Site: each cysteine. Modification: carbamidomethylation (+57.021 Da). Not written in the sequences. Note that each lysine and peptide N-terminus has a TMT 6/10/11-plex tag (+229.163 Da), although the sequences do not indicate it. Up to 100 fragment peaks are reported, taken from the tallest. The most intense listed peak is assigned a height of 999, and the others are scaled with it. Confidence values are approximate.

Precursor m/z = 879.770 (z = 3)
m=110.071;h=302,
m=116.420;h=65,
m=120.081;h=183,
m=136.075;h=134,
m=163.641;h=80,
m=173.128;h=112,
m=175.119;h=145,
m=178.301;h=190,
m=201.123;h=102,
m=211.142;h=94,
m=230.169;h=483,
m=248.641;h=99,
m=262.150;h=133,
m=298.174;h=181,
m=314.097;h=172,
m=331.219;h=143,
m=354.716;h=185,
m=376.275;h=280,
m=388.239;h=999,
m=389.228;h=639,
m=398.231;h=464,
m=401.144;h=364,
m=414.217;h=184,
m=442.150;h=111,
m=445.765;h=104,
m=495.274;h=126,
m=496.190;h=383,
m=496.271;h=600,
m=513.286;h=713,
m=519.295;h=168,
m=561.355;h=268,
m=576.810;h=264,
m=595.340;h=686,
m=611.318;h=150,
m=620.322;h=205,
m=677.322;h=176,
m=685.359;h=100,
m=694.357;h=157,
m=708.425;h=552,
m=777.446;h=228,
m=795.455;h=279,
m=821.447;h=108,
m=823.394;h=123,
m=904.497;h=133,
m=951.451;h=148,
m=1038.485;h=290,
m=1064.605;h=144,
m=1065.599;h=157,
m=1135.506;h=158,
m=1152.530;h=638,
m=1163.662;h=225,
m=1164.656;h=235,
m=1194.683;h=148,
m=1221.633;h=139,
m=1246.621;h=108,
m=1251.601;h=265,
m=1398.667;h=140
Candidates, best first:
#1 EHVISIEDSFVNSQEW[+31.9898]TLSR (strong)
Modified residues: dioxidation on W16; Chemical formula: C112[13C]4H178N29[15N]O40; Calculated monoisotopic mass: 2636.2921 Da; Intensity explained: 61%; Backbone bonds with an ion: 15 of 19; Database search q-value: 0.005; Stretches of unproven order: E1-H2, I6-E7, W16-L18
Ion assignments: 175.119 y1, 262.150 y2, 694.357 y5, 823.394 y6, 951.451 y7, 1038.485 y8, 1152.530 y9, 1251.601 y10, 1398.667 y11, 496.271 b2, 248.641 b2²⁺, 595.340 b3, 298.174 b3²⁺, 708.425 b4, 354.716 b4²⁺, 795.455 b5, 398.231 b5²⁺, 519.295 b7²⁺, 576.810 b8²⁺, 620.322 b9²⁺, 677.322 y5-NH3, 1135.506 y9-NH3, 777.446 b5-H2O, 389.228 b5-H2O²⁺, 445.765 b6-H2O²⁺, 1221.633 b9-H2O, 611.318 b9-H2O²⁺, 331.219 a1, 173.128 internal-IS-CO, 201.123 internal-IS, 110.071 imm(H), 120.081 imm(F), 230.169 tag ion

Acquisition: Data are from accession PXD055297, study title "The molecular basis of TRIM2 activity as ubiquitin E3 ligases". The study's record names Homo sapiens and Mus musculus. The protein sample was treated with trypsin for digestion. Fragmentation was done with HCD.